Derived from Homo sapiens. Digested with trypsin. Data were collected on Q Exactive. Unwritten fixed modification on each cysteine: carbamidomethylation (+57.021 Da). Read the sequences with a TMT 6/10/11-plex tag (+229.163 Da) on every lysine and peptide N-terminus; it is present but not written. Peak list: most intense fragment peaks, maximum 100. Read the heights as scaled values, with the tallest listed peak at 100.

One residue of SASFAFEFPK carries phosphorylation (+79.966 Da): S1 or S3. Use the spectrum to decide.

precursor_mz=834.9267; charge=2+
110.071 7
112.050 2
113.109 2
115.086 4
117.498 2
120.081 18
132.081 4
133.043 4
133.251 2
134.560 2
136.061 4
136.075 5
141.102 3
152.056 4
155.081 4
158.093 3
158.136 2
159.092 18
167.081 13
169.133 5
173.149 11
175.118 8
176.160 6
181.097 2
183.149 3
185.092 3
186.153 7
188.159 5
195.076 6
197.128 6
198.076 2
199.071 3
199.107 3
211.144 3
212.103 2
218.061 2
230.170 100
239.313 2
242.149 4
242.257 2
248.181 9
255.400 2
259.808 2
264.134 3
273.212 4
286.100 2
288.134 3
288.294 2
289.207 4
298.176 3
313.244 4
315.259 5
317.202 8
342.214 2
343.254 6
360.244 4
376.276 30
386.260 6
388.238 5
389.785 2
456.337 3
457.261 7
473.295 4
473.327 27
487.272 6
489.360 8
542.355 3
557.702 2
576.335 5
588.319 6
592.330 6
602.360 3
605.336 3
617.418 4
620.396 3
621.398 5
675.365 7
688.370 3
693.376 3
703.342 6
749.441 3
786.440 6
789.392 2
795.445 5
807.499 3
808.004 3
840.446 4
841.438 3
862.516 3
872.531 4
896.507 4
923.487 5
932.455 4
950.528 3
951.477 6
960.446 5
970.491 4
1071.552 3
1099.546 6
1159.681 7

Modification site S3, peptide SAS[+79.9663]FAFEFPK. Ion evidence (b1 at 317.202 and b2 at 388.238) fits S3, not S1.

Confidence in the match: 0.99
Annotation: 120.081 imm. F; 230.170 tag ion; 289.207 a1; 317.202 b1; 360.244 a2; 376.276 y1; 388.238 b2; 457.261 b3-98; 473.327 y2; 620.396 y3; 675.365 b5-98; 749.441 y4; 896.507 y5; 951.477 b7-98